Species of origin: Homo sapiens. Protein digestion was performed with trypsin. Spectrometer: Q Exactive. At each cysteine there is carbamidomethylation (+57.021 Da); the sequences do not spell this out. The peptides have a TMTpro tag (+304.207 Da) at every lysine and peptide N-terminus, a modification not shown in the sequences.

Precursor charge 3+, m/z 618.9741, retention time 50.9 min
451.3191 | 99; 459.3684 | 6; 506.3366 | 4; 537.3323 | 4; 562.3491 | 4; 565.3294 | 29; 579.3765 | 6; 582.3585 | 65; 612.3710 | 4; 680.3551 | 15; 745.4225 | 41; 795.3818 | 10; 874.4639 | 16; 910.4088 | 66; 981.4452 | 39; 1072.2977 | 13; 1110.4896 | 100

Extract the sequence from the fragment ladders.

Converting the precursor at m/z 618.9741 (3+) to neutral mass gives 1853.900 Da.

In the y series, reading runs from the C-terminus and begins at water plus a proton (19.018):
y1 451.3191: +432.3013 = K(+304.21)
y2 582.3585: +131.0394 = M
y3 745.4225: +163.0640 = Y
y4 874.4639: +129.0414 = E
Intact peptide (MH+) less the final y ion: 980.44 = a gap (residues unknown)

Here is the b series, read from the N-terminus and starting from a proton (1.007):
b2 565.3294: +564.3221 = perhaps L/I + M(+15.99), or P + Y, after taking off the terminal +304.21 (order unknown)
b3 680.3551: +115.0257 = D
b4 795.3818: +115.0267 = D
b5 910.4088: +115.0270 = D
b6 981.4452: +71.0364 = A
b7 1110.4896: +129.0444 = E
How far from the last b ion to MH+ minus water? 726.41 = a gap (residues unknown)

Reading, N- to C-terminus: [564.3221]DDDAEYMK (unresolved stretches are given as masses).

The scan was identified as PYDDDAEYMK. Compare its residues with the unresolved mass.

[TMTpro]-PY accounts for the 564.3221 gap (calc. 564.323).
Calculated mass 1853.900 Da; observed 1853.900 Da.

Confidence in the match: secure
Peak annotations: {"1110.49": "b7", "451.32": "y1", "910.41": "b5", "582.36": "y2", "745.42": "y3", "981.45": "b6", "565.33": "b2", "874.46": "y4", "680.36": "b3", "795.38": "b4", "537.33": "a2"}